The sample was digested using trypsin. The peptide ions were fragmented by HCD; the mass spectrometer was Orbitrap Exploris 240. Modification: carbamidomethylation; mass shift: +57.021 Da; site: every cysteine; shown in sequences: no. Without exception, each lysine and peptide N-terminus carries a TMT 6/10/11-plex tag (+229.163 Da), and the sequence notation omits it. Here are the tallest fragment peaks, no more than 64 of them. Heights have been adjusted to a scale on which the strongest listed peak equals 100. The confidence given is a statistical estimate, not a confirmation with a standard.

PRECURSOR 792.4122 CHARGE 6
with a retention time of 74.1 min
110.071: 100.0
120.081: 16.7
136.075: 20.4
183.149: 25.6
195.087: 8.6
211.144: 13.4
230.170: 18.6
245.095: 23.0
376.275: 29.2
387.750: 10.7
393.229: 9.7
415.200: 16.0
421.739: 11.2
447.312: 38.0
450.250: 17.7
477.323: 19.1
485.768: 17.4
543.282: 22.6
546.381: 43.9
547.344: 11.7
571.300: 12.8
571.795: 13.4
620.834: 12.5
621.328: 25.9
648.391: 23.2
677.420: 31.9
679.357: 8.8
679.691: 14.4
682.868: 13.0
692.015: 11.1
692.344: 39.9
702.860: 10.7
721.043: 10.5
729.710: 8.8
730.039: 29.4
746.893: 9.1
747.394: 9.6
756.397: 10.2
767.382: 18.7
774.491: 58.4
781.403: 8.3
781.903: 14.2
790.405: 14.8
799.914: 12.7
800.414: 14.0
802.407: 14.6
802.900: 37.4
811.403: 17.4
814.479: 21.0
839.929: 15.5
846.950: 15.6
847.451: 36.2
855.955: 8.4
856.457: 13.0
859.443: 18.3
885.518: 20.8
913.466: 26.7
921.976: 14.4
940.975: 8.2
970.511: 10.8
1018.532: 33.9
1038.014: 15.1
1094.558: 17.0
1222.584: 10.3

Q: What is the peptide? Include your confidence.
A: AFVTHGGANGVYEAIYHGIPM[+15.9949]IGIPLFGEQHDNIAHMVAK, 0.99

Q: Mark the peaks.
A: 110.071 immonium H; 120.081 immonium F; 136.075 immonium Y; 183.149 int. IP-CO; 195.087 int. HG; 211.144 int. IP; 230.170 cleaved tag; 245.095 int. PM[+15.9949]; 376.275 y1+; 393.229 b5++; 415.200 int. GIPM[+15.9949]; 421.739 b6++; 447.312 y2+; 450.250 b7++; 485.768 b8++; 546.381 y3+; 547.344 b3+; 571.300 b10++; 620.834 b11++; 648.391 b4+; 677.420 y4+; 679.357 y16+++; 679.691 y16+++ iso1; 682.868 y10++; 692.015 b18+++; 729.710 b19+++; 746.893 y11++; 747.394 y11++ iso1; 802.407 b14++; 802.900 y12-NH3++; 814.479 y5+; 839.929 y13++; 885.518 y6+; 913.466 y14++; 1018.532 y16++

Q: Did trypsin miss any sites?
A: None were missed.

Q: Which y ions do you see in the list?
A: y1, y2, y3, y4, y5, y6, y10, y11, y13, y14 and y16.

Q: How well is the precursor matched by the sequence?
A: Error -2.2 ppm vs. calculated m/z 792.4140.

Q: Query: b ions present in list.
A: b3, b4, b5, b6, b7, b8, b10, b11, b14, b18 and b19.